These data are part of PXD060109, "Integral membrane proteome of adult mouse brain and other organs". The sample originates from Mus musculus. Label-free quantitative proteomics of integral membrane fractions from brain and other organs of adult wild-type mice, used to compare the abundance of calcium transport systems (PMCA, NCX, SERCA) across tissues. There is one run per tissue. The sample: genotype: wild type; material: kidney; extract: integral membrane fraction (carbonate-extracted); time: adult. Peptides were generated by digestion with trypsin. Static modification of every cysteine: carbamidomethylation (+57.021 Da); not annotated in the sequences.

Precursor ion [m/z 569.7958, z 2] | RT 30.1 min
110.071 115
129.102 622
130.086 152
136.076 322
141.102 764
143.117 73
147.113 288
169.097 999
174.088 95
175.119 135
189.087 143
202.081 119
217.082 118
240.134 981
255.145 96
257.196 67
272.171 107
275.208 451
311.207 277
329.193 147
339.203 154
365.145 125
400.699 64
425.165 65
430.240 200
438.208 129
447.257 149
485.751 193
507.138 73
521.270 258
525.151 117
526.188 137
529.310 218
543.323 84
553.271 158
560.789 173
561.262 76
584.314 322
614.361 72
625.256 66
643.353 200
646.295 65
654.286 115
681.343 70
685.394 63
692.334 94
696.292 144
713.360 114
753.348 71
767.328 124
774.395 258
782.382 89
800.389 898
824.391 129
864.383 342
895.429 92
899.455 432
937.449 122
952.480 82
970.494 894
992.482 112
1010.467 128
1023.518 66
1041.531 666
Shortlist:
* PAAVSEHGDKK, probability 0.99
PTMs: none
Formula: C48H79N15O17
Error: -0.7 ppm
Bonds covered: 9 of 10
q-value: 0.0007
Source protein: Sodium/potassium-transporting ATPase subunit alpha-1 (Atp1a1, Q8VDN2)
Position in protein: 12-22
Organism: Mus musculus
Neutral mass: 1137.577 Da
Order taken from the database: G8-D9
Peak assignments: 169.10 (b2), 240.13 (b3), 800.39 (y7), 970.49 (y9), 141.10 (a2), 1041.53 (y10), 129.10 (y1-H2O), 275.21 (y2), 899.46 (y8), 864.38 (b9), 584.31 (y5), 147.11 (y1), 311.21 (a4), 521.27 (y10(2+)), 485.75 (y9(2+)), 560.79 (parent-H2O(2+)), 339.20 (b4), 130.09 (y1-NH3), 447.26 (y4), 189.09 (int(SE-CO)), 438.21 (int(HGDK)), 217.08 (int(SE)), 110.07 (imm(H)), 713.36 (y6), 992.48 (b10), 692.33 (b7), 782.38 (y7-H2O), 952.48 (y9-H2O), 257.20 (y2-H2O), 1023.52 (y10-H2O), 400.70 (y7(2+))